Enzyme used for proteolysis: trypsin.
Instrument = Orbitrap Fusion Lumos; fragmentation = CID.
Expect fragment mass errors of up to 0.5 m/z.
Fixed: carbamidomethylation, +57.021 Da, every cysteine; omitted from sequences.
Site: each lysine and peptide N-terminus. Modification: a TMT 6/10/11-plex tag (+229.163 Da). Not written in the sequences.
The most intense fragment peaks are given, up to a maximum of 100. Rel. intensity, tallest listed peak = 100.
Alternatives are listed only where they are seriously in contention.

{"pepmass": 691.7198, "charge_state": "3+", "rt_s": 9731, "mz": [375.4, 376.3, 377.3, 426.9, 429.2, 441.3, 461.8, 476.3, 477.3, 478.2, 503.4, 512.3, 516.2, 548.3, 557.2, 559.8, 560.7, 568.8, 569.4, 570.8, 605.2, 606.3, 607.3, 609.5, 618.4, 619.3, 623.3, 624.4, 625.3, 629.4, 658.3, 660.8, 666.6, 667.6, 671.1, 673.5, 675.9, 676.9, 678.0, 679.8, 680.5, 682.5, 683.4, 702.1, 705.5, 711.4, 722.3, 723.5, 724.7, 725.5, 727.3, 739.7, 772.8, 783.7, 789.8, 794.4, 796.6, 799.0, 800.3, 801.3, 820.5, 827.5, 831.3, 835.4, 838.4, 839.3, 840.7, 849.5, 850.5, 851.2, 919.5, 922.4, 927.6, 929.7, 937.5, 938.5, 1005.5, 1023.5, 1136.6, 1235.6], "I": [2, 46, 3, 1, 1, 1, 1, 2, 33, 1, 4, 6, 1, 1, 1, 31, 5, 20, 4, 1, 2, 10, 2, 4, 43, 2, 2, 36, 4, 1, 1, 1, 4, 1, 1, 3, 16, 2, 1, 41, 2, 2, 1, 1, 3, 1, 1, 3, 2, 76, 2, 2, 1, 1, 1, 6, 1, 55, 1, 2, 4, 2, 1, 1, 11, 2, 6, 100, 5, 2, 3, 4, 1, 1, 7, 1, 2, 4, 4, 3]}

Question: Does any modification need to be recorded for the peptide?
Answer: No, nothing to report.

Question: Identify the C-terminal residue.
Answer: K (lysine).

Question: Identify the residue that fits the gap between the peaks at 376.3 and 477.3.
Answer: The step is 101.0; threonine (T) has residue mass 101.0 and matches it.

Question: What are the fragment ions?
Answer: 376.3 [y1 +K], 477.3 [y2 +T], 624.4 [y3 +F], 723.5 [y4 +V], 838.4 [y5 +D], 937.5 [y6 +V], 794.4 [b5], 922.4 [b6 +Q], 1023.5 [b7 +T], 512.3 [b7^2], 1136.6 [b8 +L], 568.8 [b8^2], 1235.6 [b9 +V], 618.4 [b9^2], 675.9 [b10^2 +D], 725.5 [b11^2 +V], 799.0 [b12^2 +F], 849.5 [b13^2 +T], 606.3 [y3-H2O], 705.5 [y4-H2O], 820.5 [y5-H2O], 919.5 [y6-H2O], 1005.5 [b7-H2O], 503.4 [b7-H2O^2], 559.8 [b8-H2O^2], 377.3 [y1 13C], 478.2 [y2 13C], 607.3 [y3-H2O 13C], 625.3 [y3 13C], 839.3 [y5 13C], 938.5 [y6 13C]

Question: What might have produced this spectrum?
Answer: {"GSCFIQTLVDVFTK": "almost certain"}

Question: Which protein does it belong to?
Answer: Caspase-14 (CASP14, P31944), residues 184 to 197.

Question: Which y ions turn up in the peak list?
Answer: y1, y2, y3, y4, y5 and y6.

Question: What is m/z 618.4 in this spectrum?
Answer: m/z 618.4 is b9^2: the first 9 residues (GSCFIQTLV), charge 2+.

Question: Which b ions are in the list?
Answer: b5, b6, b7, b8, b9, b10, b11, b12 and b13.